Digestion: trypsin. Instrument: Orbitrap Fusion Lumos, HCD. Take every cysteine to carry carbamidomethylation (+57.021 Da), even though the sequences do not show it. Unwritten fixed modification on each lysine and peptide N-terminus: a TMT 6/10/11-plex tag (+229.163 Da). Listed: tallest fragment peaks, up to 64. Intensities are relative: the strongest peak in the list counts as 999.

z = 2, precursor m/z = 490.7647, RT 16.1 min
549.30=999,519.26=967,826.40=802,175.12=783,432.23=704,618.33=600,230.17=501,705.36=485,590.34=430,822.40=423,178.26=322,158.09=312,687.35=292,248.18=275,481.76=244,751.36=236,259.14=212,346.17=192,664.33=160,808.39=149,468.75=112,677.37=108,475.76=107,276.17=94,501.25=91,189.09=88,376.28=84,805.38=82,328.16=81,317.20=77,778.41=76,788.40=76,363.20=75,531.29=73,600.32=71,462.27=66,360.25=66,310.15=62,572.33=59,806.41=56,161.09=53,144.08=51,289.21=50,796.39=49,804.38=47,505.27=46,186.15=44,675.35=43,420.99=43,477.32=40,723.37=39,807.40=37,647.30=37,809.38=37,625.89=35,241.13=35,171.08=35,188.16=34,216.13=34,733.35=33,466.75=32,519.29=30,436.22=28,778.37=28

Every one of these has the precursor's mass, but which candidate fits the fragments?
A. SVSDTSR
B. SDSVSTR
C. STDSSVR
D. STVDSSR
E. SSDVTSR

(B)
The counts of b and y ions that match are 6 for A, 12 for B, 4 for C, 4 for D and 8 for E.

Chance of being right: 99%
Interpreted peaks: 549.30 is y5, 519.26 is b3, 175.12 is y1, 432.23 is b2, 618.33 is b4, 230.17 is intact tag, 705.36 is b5, 590.34 is a4, 158.09 is y1-NH3, 687.35 is b5-H2O, 481.76 is precursor-H2O(2+), 259.14 is y2-NH3, 346.17 is y3-NH3, 664.33 is y6, 677.37 is a5, 276.17 is y2, 501.25 is b3-H2O, 189.09 is int. ST, 317.20 is b1, 778.41 is a6, 788.40 is b6-H2O, 363.20 is y3, 531.29 is y5-H2O, 600.32 is b4-H2O, 462.27 is y4, 806.41 is b6, 161.09 is int. ST-CO, 289.21 is a1, 647.30 is y6-NH3, 171.08 is int. ST-H2O